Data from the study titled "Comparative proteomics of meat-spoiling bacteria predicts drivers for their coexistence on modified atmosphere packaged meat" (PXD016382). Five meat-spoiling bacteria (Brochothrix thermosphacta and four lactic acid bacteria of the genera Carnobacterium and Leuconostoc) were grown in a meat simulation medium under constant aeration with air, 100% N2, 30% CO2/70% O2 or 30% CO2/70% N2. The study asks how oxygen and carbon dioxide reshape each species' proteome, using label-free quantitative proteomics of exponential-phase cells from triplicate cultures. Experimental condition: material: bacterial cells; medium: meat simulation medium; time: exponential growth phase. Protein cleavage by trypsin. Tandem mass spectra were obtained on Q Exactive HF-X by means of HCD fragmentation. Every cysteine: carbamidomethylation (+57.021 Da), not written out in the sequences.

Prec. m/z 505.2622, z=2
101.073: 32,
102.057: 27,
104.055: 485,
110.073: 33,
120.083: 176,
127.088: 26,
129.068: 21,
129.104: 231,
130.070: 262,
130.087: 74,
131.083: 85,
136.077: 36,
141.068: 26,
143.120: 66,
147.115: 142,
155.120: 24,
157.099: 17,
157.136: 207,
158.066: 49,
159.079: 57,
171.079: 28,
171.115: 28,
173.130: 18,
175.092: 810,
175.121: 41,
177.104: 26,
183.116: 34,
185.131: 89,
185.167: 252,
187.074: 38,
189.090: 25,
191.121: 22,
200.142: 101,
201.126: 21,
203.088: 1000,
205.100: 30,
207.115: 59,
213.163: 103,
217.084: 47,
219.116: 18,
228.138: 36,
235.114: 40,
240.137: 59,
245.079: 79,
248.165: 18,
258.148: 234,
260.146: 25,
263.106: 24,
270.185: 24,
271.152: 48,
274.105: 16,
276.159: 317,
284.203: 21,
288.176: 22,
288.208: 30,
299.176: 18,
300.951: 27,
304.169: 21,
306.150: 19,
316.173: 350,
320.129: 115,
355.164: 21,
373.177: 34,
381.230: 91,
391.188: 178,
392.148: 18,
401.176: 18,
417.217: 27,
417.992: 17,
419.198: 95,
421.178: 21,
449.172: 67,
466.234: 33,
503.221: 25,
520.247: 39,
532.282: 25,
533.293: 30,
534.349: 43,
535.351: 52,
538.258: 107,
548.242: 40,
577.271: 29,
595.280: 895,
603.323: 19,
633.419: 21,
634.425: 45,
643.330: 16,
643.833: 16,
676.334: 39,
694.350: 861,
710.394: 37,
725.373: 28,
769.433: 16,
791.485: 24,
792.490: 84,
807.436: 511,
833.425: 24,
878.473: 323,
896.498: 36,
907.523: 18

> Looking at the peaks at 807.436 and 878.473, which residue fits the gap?
Gap of 71.037 observed, consistent with residue mass 71.037 for alanine (A).

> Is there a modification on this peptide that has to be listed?
No, there is none to report.

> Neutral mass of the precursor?
With 1.00728 as the proton mass, (m/z − 1.00728) × 2 = 1008.510 Da.

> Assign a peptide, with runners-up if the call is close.
1) MAIVGFDEK	very strong

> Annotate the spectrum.
102.06 Imm-E | 104.06 Imm-M | 120.08 Imm-F | 129.10 y1-H2O | 130.09 y1-NH3 | 147.12 y1 | 157.10 internal VG | 157.14 internal AI-CO | 175.09 a2 | 177.10 internal GF-CO | 185.13 internal AI | 185.17 internal IV-CO | 203.09 b2 | 205.10 internal GF | 213.16 internal IV | 245.08 internal DE | 258.15 y2-H2O | 263.11 internal FD | 270.19 internal IVG | 276.16 y2 | 284.20 internal AIV | 288.18 a3 | 304.17 internal VGF | 316.17 b3 | 320.13 internal GFD | 373.18 y3-H2O | 391.19 y3 | 392.15 internal FDE | 419.20 internal VGFD | 449.17 internal GFDE | 520.25 y4-H2O | 538.26 y4 | 577.27 y5-H2O | 595.28 y5 | 676.33 y6-H2O | 694.35 y6 | 807.44 y7 | 878.47 y8
Probably mixed in: TDGTVFVIR, 2+, precursor 504.29. Ions: 175.12 y1 | 217.08 b2 | 274.11 b3 | 288.21 y2 | 534.35 y4 | 633.42 y5 | 791.49 y7